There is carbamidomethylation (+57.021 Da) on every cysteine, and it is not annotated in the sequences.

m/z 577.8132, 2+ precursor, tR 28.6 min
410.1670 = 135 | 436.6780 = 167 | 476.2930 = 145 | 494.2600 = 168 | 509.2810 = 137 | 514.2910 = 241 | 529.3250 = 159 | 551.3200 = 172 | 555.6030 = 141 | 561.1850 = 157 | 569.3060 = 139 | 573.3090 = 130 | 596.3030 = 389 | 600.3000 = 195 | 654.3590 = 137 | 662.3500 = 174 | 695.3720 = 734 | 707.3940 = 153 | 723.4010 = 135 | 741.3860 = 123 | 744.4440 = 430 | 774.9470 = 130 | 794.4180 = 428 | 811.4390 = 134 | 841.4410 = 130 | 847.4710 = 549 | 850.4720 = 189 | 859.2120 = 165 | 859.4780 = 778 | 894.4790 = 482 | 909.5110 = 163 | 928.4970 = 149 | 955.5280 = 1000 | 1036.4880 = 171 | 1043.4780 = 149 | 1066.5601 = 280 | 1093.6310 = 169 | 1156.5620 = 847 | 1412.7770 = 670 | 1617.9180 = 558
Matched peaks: {"y8": 955.5280, "y6": 695.3720, "b8": 894.4790, "y5": 596.3030, "y9-17": 1066.5601, "precursor-17^2": 569.3060, "y4": 509.2810}
Leading candidate: AQFIVSFTNK
Chance of being right: 98%
Chemical formula: C54H83N13O15; Matched intensity: 27%; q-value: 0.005; Neutral mass: 1153.612 Da; Order not fixed by the main ion series: A1-Q2, F3-I4, F7-T8, N9-K10

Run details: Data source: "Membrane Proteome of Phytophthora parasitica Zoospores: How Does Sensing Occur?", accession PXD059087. Derived from Phytophthora nicotianae. Sample details: material: zoospore flagella membrane fraction; time: zoospore stage; medium: V8 liquid medium, then 2% water agar for 7 days, zoospores released in water; extract: membrane-enriched (Mem-PER), SDS-PAGE gel band in-gel tryptic digest. Digestion was done with trypsin. Recorded on timsTOF Pro.